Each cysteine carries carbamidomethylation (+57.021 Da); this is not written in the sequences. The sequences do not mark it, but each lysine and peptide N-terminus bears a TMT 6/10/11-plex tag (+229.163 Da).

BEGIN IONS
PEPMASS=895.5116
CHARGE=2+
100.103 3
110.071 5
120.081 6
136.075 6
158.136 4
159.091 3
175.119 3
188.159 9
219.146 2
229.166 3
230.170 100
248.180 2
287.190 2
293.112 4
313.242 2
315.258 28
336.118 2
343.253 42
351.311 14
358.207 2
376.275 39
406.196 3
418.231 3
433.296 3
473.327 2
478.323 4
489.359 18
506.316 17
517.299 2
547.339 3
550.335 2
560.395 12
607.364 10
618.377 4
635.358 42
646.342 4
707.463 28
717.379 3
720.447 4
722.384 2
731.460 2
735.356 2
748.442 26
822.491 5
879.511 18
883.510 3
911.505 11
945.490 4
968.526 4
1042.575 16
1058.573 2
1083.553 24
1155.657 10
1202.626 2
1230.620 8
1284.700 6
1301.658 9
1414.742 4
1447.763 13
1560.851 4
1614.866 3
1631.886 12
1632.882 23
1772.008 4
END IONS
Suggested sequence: IYELYGDFALK (very high)
Mods: only the fixed ones | Molecular formula: C81[13C]8H134N14[15N]2O22 | Share of listed intensity explained: 79% | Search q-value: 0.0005 | From protein: Trafficking protein particle complex subunit (NEMVEDRAFT_v1g234646, A7RYC9) | Residues: 172-182 | Order not shown by the fragments: none
Peak assignments: 376.275 is y(1), 489.359 is y(2), 560.395 is y(3), 707.463 is y(4), 822.491 is y(5), 879.511 is y(6), 1042.575 is y(7), 1155.657 is y(8), 1284.700 is y(9), 1447.763 is y(10), 343.253 is b(1), 506.316 is b(2), 635.358 is b(3), 748.442 is b(4), 911.505 is b(5), 968.526 is b(6), 1083.553 is b(7), 1230.620 is b(8), 1301.658 is b(9), 1414.742 is b(10), 315.258 is a(1), 478.323 is a(2), 607.364 is a(3), 720.447 is a(4), 883.510 is a(5), 1202.626 is a(8), 293.112 is YE internal, 336.118 is YGD internal, 406.196 is YEL internal, 120.081 is immonium F, 136.075 is immonium Y, 230.170 is whole tag

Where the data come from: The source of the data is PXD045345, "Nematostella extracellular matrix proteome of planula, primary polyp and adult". Sample organism: Nematostella vectensis. Conditions of this sample: material: decellularized mesoglea (extracellular matrix). Protease: trypsin. Instrument used: Q Exactive.